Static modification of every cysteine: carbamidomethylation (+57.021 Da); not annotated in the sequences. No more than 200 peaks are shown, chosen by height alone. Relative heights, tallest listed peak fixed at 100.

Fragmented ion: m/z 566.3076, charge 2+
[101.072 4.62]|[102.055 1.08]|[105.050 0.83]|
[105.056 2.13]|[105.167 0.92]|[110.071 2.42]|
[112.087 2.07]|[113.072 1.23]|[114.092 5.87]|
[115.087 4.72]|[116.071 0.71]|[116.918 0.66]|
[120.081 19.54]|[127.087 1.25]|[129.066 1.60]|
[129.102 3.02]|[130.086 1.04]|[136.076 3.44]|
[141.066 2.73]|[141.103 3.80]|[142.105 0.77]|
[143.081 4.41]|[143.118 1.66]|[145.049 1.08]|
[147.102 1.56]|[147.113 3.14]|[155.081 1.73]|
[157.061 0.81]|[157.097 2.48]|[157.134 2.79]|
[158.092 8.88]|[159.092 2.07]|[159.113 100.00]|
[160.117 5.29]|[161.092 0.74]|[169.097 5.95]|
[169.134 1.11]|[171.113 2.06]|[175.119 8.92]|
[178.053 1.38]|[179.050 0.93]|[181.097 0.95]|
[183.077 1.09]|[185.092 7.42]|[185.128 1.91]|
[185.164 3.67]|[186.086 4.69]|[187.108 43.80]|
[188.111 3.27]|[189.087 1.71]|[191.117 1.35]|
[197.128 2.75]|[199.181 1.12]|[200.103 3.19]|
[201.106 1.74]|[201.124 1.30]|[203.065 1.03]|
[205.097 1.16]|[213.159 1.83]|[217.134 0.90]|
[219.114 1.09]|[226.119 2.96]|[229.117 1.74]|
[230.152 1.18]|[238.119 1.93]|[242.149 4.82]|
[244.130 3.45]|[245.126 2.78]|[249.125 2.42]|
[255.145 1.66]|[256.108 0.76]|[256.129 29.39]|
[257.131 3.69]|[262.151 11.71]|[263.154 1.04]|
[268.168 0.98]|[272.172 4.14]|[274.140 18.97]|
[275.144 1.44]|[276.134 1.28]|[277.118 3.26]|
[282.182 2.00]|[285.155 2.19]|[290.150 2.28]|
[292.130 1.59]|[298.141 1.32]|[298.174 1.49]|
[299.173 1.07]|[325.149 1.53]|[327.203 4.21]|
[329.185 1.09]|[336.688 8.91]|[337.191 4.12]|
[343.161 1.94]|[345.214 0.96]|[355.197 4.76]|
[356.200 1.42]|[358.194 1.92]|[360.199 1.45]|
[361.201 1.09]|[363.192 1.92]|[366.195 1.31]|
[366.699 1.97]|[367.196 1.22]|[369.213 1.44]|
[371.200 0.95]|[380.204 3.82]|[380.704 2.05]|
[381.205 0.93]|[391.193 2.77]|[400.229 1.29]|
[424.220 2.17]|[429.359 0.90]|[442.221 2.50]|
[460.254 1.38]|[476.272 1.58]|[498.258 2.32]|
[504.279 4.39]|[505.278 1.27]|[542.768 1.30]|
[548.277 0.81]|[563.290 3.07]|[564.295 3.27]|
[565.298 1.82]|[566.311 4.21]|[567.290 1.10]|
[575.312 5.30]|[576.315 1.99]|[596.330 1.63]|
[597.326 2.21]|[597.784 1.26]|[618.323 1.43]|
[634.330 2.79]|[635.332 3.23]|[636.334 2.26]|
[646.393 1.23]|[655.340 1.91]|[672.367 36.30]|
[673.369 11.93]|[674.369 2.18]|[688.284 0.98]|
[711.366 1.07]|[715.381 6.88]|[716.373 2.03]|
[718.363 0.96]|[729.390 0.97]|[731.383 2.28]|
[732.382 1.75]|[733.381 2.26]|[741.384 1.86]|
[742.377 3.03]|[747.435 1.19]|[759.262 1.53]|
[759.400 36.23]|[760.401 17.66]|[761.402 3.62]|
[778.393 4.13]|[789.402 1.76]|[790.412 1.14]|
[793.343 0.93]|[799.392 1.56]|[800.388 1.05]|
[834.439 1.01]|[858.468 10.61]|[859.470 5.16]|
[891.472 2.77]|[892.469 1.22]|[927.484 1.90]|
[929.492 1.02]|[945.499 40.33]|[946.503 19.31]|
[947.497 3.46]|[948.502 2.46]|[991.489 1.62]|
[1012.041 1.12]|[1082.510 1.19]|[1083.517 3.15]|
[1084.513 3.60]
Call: SVSVSPALESR
Certainty: 99%
Molecular formula: C47H82N14O18
Cleavages seen: 9 of 10
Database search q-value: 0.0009
Species: Chlamydomonas reinhardtii
Observed mass: 1130.601 Da
Matched peaks:
102.06  Imm-E
112.09  Imm-R-NH3
157.10  internal-SP-CO
157.13  internal-AL-CO
158.09  y(1)-NH3
159.11  a(2)
160.12  a(2) isotope
169.10  b(2)-H2O
175.12  y(1)
185.09  internal-SP
185.13  internal-AL
187.11  b(2)
188.11  b(2) isotope
245.13  y(2)-NH3
256.13  b(3)-H2O
257.13  b(3)-H2O isotope
262.15  y(2)
263.15  y(2) isotope
274.14  b(3)
275.14  b(3) isotope
282.18  internal-PAL
336.69  y(6)++
337.19  y(6)++ isotope
355.20  b(4)-H2O
356.20  b(4)-H2O isotope
369.21  internal-SPAL
371.20  y(7)-H2O++
380.20  y(7)++
380.70  y(7)++ isotope
381.21  y(7)++ 2nd isotope
391.19  y(3)
498.26  internal-PALES
504.28  y(4)
505.28  y(4) isotope
575.31  y(5)
576.32  y(5) isotope
655.34  y(6)-NH3
672.37  y(6)
673.37  y(6) isotope
674.37  y(6) 2nd isotope
741.38  y(7)-H2O
742.38  y(7)-NH3
759.40  y(7)
760.40  y(7) isotope
761.40  y(7) 2nd isotope
858.47  y(8)
859.47  y(8) isotope
927.48  y(9)-H2O
945.50  y(9)
946.50  y(9) isotope

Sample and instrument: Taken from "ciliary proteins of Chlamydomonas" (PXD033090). organism=Chlamydomonas reinhardtii. Recorded for this sample: strain: 21gr (CC-1690, mt+); genotype: wild type; material: cilia. Cleavage enzyme: trypsin. Instrument: Q Exactive HF (fragmentation by HCD).